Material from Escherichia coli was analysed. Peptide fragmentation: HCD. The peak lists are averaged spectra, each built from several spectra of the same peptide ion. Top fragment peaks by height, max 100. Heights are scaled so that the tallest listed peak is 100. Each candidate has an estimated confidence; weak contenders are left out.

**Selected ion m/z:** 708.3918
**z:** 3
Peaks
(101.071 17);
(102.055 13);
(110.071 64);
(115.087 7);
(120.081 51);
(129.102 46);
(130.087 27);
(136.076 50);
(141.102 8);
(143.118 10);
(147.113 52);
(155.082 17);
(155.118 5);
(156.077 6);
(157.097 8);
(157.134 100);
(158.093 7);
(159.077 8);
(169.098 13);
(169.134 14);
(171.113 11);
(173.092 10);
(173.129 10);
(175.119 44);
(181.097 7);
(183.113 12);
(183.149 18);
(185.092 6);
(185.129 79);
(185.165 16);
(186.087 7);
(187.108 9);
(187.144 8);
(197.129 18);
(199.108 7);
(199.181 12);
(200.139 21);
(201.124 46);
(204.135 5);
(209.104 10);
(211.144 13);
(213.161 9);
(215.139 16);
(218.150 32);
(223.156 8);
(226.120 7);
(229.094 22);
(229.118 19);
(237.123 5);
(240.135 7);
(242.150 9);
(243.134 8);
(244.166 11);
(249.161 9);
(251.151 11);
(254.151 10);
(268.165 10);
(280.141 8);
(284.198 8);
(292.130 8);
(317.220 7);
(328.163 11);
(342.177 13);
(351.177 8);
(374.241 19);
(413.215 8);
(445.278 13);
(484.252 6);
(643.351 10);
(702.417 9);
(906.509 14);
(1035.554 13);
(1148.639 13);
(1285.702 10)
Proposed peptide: ALVNNLAAAHLEGFGSLAGVAK
Probability: 99%
Modified residues: none
Formula: C95H155N27O28
Theoretical neutral mass: 2122.1535 Da
Intensity explained: 67%
Backbone bonds with an ion: 12 of 21
Residues whose order the peaks leave open: A1-L2, N4-A9, G13-F14, G15-L17
Peak labels: 157.134 = a2, 185.129 = b2, 110.071 = H immonium, 147.113 = y1, 120.081 = F immonium, 129.102 = y1-H2O, 201.124 = y2-NH3, 218.150 = y2, 130.087 = y1-NH3, 229.094 = int NN, 200.139 = y2-H2O, 374.241 = y4, 215.139 = int LE-CO, 185.165 = int LV-CO, 906.509 = y10, 1035.554 = y11, 445.278 = y5, 342.177 = int NNL, 1148.639 = y12, 102.055 = E immonium, 171.113 = int VA, 251.151 = int HL, 328.163 = int VNN, 643.351 = y13^2, 143.118 = int VA-CO, 1285.702 = y13, 209.104 = int AH, 702.417 = y8, 242.150 = int LAG, 213.161 = int LV, 223.156 = int HL-CO, 280.141 = int AAH, 351.177 = int AAAH, 243.134 = int LE, 292.130 = int FGS, 157.097 = int GV, 284.198 = b3, 413.215 = int NNLA, 317.220 = y3